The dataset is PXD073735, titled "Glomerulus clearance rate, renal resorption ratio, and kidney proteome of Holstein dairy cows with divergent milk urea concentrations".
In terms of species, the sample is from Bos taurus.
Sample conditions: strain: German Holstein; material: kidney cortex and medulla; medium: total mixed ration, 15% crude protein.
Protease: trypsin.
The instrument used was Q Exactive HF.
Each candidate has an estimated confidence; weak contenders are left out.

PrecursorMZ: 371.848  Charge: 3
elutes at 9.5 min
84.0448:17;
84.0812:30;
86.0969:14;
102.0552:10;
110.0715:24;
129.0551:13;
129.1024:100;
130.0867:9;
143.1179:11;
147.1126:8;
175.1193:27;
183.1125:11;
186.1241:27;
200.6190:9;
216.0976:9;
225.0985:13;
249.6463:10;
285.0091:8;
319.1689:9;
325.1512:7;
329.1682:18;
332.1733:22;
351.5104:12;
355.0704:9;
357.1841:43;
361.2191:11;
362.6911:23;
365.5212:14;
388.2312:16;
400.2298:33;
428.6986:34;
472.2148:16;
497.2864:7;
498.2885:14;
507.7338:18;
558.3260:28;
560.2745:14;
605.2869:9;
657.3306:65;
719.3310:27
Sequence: VASHNEDSVR (near certain, 99%)
Matched intensity: 26%
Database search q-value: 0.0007
Source protein: Hydroxyproline dehydrogenase (PRODH2, A6QQ74)
Position in protein: 357-366
Taxon: Bos taurus
Peak annotations:
84.0448:17 = E-H2O immonium;
84.0812:30 = ?;
86.0969:14 = ?;
102.0552:10 = E immonium;
110.0715:24 = H immonium;
129.0551:13 = ?;
129.1024:100 = ?;
130.0867:9 = ?;
143.1179:11 = a2;
147.1126:8 = ?;
175.1193:27 = y1;
183.1125:11 = ?;
186.1241:27 = ?;
200.6190:9 = ?;
216.0976:9 = ?;
225.0985:13 = ?;
249.6463:10 = ?;
285.0091:8 = ?;
319.1689:9 = ?;
325.1512:7 = ?;
329.1682:18 = ?;
332.1733:22 = ?;
351.5104:12 = ?;
355.0704:9 = ?;
357.1841:43 = ?;
361.2191:11 = y3;
362.6911:23 = ?;
365.5212:14 = ?;
388.2312:16 = ?;
400.2298:33 = ?;
428.6986:34 = y7²⁺;
472.2148:16 = y8²⁺;
497.2864:7 = ?;
498.2885:14 = ?;
507.7338:18 = y9²⁺;
558.3260:28 = ?;
560.2745:14 = ?;
605.2869:9 = y5;
657.3306:65 = ?;
719.3310:27 = y6